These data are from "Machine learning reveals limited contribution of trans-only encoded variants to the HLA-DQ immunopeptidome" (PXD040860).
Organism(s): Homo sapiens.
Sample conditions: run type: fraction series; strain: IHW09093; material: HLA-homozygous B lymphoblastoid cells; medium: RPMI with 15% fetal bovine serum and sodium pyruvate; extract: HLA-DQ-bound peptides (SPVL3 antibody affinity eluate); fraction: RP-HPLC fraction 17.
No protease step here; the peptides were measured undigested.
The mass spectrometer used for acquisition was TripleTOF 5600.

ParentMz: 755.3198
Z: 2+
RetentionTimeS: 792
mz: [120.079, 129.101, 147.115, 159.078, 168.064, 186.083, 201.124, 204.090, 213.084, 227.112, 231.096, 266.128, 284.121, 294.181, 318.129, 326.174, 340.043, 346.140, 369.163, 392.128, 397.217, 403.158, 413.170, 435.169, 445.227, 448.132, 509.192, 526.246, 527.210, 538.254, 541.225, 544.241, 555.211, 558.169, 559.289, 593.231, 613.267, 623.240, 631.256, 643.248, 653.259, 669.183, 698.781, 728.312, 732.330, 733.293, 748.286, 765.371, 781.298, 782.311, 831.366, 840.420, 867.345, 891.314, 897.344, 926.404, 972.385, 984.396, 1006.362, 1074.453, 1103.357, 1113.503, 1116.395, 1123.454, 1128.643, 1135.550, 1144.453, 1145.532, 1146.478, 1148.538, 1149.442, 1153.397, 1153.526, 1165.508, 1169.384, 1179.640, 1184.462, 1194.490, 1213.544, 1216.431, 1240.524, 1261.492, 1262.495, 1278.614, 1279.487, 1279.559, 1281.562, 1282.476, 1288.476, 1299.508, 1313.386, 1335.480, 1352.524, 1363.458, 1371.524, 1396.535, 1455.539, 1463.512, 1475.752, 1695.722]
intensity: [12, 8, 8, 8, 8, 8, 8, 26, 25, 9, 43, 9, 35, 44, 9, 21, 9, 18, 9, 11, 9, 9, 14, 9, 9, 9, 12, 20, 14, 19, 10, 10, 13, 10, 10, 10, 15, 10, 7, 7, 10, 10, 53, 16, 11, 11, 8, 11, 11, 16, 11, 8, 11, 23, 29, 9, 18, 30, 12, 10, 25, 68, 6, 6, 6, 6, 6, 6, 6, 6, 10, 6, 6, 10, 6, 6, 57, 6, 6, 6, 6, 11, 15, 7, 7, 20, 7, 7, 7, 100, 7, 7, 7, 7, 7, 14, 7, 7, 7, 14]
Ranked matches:
* LPDAESDEDEDFK, probability 99%
Formula: C63H92N14O29
Precursor error: +6.3 ppm
Backbone bonds with an ion: 11 of 12
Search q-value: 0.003
Organism: Homo sapiens
Observed mass: 1508.625 Da
Order taken from the database: E10-D11
Matched peaks: y1+ +K (147.115) | y2+ +F (294.181) | y4+ +ED (538.254) | y5+ +D (653.259) | y6+ +E (782.311) | y7+ +D (897.344) | y8+ +S (984.396) | y10+ +AE (1184.462) | y11+ +D (1299.508) | y12+ +P (1396.535) | y12++ (698.781) | b3+ +LPD (326.174) | b4+ +A (397.217) | b5+ +E (526.246) | b6+ +S (613.267) | b7+ +D (728.312) | b9+ +ED (972.385) | b11+ +ED (1216.431) | y1-H2O+ (129.101) | y11-NH3+ (1282.476) | int(PDA) (284.121) | int(PDAE) (413.170) | F immonium (120.079)